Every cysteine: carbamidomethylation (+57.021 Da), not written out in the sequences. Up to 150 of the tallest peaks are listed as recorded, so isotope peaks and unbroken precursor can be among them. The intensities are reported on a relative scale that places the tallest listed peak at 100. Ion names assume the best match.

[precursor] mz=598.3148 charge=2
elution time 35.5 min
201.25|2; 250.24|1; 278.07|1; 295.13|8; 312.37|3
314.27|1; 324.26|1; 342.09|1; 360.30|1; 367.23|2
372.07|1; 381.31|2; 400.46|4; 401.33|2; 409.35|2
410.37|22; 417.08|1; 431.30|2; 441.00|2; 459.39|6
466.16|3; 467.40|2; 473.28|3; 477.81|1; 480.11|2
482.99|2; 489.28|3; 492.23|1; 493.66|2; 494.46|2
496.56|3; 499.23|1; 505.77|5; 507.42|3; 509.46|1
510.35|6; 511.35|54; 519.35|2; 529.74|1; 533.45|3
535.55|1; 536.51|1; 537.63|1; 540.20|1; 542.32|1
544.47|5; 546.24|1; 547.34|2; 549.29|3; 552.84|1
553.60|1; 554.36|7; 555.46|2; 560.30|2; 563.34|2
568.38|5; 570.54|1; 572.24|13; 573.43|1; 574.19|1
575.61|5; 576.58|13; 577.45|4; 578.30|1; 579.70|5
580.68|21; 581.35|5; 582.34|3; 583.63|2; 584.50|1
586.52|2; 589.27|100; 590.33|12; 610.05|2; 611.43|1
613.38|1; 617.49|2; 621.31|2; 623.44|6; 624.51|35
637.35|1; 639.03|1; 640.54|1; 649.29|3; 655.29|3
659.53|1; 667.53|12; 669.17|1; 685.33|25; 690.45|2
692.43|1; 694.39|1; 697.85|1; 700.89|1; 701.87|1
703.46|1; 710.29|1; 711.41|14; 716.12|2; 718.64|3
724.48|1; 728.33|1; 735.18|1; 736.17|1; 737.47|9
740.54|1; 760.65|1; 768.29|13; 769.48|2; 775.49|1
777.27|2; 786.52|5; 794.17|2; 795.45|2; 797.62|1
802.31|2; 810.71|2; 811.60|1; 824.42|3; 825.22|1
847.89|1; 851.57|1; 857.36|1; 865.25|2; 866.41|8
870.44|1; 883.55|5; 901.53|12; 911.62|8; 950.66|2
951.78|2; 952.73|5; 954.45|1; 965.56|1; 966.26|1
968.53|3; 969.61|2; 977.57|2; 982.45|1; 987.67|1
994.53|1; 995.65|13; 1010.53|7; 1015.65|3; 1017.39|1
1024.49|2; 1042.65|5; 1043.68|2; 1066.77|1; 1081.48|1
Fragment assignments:
y2 295.13
y3 410.37
y4 511.35
y5 624.51
y6 737.47
y7 866.41
y8 995.65
b2 201.25
b4 459.39
b5 572.24
b6 685.33
b7 786.52
b8 901.53
b9 1015.65
y8-18 977.57
b3-18 312.37
b5-18 554.36
b6-18 667.53
b8-18 883.55
prec-18^2 589.27
b5-18 M+1 555.46
b5 M+1 573.43
Suggested sequence: VTEELLTDNR[Label:13C(6)]
Conf.: 0.99
Theoretical neutral mass: 1194.6188 Da
Mass error: -3.1 ppm
Bond coverage: 8 of 9
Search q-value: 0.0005
Protein: Signal recognition particle subunit SRP68 (Srp68, Q8BMA6)
Protein positions: 112-121
Species: Mus musculus
Stretches of unproven order: V1-T2

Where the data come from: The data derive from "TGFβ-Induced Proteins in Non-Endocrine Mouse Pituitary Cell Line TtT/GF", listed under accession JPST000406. The sample under study is from Mus musculus. The sample: strain: TtT/GF; material: cultured cells; silac mix: vehicle (light) and TGFβ (heavy); fraction: fraction 2. The digest was prepared with trypsin. The instrument was LTQ Orbitrap. Expect fragment mass errors of up to 0.5 m/z.